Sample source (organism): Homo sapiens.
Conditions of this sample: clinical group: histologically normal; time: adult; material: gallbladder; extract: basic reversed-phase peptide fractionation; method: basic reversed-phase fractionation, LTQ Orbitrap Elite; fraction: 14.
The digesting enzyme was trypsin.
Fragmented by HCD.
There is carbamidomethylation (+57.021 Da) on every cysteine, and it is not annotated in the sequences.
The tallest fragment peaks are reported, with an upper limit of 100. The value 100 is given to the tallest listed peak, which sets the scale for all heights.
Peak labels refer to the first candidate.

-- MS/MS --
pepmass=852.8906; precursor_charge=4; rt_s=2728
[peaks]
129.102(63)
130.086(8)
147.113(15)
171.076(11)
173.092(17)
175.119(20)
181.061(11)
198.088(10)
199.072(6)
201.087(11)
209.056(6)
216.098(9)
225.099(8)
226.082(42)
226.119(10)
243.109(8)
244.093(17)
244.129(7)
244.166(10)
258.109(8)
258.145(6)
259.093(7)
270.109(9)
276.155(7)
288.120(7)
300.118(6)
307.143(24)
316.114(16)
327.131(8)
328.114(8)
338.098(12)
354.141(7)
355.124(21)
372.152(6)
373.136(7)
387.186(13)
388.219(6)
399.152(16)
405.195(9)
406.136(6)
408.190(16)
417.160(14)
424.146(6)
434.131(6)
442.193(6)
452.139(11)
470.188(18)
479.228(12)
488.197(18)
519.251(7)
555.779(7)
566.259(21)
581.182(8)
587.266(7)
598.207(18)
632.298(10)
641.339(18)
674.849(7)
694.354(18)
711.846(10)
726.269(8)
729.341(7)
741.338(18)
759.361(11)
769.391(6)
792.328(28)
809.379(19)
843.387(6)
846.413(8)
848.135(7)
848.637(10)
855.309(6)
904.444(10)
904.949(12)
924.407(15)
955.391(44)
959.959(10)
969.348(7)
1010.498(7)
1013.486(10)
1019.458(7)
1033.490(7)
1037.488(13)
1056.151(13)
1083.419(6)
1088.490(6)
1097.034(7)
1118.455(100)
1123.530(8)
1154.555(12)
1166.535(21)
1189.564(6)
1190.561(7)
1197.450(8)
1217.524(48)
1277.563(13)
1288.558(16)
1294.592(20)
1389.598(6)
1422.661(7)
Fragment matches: y1 +K 147.113, y2 +C 307.143, y3 +T 408.190, y4 +A 479.228, y5 +S 566.259, y6 +K 694.354, y7 +D 809.379, y7^2+ 405.195, y8 +D 924.407, y9 +L 1037.488, y9^2+ 519.251, y10 +E 1166.535, y11 +Q 1294.592, y12^2+ +K 711.846, y16^2+ 904.444, y18^2+ +EQ(+0.98) 1033.490, y27^3+ 1056.151, b2 +QN 243.109, b3 +E 372.152, y1-H2O 129.102, y1-NH3 130.086, y11-NH3 1277.563, y17-H2O^2+ 959.959, b2-H2O 225.099, b2-NH3 226.082, b3-H2O 354.141, b3-NH3 355.124, b5-NH3 598.207, b6-H2O 726.269, b7-H2O 855.309, b8-H2O 969.348, b9-NH3 1083.419, b13-H2O^2+ 792.328, precursor-NH3^4+ 848.637, int Q(+0.98)TG-H2O 270.109, int Q(+0.98)TG 288.120, int ENE 373.136, int KEQ(+0.98) 387.186, int KSAT 388.219, int EQ(+0.98)TG 417.160, y16^2+ iso1 904.949
Candidate sequences:
* QNENEEENLDKEQ(+0.98)TGNLKQELDDKSATCK (35%)
* QNENEEENLDKEQTGNLKQELDDKSATCK via the M+1 peak (25%)
* QNENEEEN(+0.98)LDKEQTGNLKQELDDKSATCK (20%)
* QNENEEENLDKEQTGN(+0.98)LKQELDDKSATCK (20%)
From protein: ATP-dependent RNA helicase DDX24 (DDX24, Q9GZR7)
Residues: 353-381
Organism: Homo sapiens
Precursor neutral mass: 3407.533 Da